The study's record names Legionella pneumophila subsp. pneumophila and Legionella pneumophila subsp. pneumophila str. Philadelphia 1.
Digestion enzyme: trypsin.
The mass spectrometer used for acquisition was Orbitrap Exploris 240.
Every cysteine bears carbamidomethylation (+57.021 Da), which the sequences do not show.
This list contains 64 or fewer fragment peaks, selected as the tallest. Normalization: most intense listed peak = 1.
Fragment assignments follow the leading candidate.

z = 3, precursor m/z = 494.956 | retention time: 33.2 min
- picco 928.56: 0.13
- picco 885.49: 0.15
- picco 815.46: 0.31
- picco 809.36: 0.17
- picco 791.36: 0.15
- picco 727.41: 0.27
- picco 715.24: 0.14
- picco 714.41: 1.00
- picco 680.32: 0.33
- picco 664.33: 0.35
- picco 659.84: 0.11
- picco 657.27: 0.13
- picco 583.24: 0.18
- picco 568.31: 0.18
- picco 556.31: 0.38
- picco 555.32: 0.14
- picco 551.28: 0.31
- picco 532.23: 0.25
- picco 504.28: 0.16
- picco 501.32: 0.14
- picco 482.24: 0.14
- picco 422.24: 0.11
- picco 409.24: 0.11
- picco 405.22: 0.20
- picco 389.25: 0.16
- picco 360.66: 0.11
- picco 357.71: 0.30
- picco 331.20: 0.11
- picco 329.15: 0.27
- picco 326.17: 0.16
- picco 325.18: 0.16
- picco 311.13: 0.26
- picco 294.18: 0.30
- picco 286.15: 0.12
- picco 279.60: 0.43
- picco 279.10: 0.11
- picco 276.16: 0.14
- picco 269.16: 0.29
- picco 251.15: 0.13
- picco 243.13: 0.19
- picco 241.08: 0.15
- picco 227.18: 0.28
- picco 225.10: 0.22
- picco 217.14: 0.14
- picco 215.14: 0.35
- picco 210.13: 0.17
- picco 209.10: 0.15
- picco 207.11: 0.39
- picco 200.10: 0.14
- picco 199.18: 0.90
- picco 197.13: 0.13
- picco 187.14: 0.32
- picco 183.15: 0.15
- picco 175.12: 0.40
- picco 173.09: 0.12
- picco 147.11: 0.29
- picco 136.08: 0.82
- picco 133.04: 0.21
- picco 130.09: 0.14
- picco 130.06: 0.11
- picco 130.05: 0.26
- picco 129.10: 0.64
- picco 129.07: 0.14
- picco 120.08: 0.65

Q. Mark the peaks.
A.
| m/z | ion |
|---|---|
| 147.11 | y1 +K |
| 389.25 | y3 +NK |
| 504.28 | y4 +D |
| 714.41 | y6 +PI |
| 357.71 | y6++ |
| 815.46 | y7 +T |
| 928.56 | y8 +I |
| 227.18 | b2 +II |
| 555.32 | b5 +EAQ |
| 129.10 | y1-H2O |
| 130.09 | y1-NH3 |
| 409.24 | b4-H2O |
| 199.18 | a2 |
| 311.13 | internal EAQ-H2O |
| 326.17 | internal PID |
| 329.15 | internal EAQ |
| 568.31 | internal PIDNK |

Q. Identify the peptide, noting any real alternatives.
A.
1. IIEAQITPIDNKK (confidence 0.99)